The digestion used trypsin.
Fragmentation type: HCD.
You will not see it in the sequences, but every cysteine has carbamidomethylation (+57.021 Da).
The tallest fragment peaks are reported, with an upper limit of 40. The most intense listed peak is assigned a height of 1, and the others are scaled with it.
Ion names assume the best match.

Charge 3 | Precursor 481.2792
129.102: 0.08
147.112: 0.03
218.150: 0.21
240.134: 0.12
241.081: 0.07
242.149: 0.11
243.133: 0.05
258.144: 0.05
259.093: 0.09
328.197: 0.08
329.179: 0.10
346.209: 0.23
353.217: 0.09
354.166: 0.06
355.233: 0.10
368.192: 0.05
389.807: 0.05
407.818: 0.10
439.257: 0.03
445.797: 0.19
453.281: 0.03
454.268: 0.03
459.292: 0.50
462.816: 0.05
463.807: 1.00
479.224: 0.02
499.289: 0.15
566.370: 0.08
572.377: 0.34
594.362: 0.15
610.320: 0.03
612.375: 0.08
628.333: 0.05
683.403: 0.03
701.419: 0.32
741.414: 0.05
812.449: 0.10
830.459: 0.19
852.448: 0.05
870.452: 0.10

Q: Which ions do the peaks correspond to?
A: y1 at 147.112; y2 at 218.150; y3 at 346.209; y4 at 459.292; y5 at 572.377; y6 at 701.419; y7 at 830.459; b2 at 258.144; b5 at 499.289; b6 at 612.375; b7 at 741.414; b8 at 870.452; y1-H2O at 129.102; y3-H2O at 328.197; y3-NH3 at 329.179; y6-H2O at 683.403; y7-H2O at 812.449; b2-H2O at 240.134; b4-H2O at 368.192; b6-H2O at 594.362; b8-H2O at 852.448; internal EE-H2O at 241.081; internal LQ at 242.149; internal IE at 243.133; internal EE at 259.093; internal LLQ at 355.233

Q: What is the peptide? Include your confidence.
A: {"EKGALIEELLQAK": "99%"}

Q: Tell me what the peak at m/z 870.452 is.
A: m/z 870.452 corresponds to b8, i.e. the first 8 residues (EKGALIEE), charge 1+.

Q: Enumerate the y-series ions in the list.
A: y1, y2, y3, y4, y5, y6 and y7.

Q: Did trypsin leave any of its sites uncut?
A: 1 missed: after K2.

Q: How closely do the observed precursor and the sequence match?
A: Calculation gives m/z 481.2802, hence an error of -2.1 ppm.